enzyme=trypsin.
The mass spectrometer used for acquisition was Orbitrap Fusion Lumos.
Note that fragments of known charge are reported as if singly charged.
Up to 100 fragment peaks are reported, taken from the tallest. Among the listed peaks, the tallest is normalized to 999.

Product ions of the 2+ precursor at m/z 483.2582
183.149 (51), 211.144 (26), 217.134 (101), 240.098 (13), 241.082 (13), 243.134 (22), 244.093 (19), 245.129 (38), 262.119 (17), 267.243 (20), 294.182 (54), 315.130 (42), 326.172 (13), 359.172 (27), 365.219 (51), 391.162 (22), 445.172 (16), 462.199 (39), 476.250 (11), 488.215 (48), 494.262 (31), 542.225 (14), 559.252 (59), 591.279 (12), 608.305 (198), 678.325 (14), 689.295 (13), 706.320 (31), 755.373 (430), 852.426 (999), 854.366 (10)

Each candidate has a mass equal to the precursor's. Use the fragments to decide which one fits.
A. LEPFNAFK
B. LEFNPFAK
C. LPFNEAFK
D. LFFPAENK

Candidate C. Ion matches (b and y): 4 for A, 3 for B, 7 for C and 1 for D.

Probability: 99%
Peak identities: {"183.149": "a2", "211.144": "b2", "217.134": "int(PF-CO)", "244.093": "int(NE)", "245.129": "int(PF)", "262.119": "int(FN)", "294.182": "y2", "315.130": "int(NEA)", "359.172": "int(PFN)", "365.219": "y3", "391.162": "int(FNE)", "462.199": "int(FNEA)", "476.250": "y4-H2O", "488.215": "int(PFNE)", "494.262": "y4", "559.252": "int(PFNEA)", "591.279": "y5-NH3", "608.305": "y5", "706.320": "int(PFNEAF)", "755.373": "y6", "852.426": "y7"}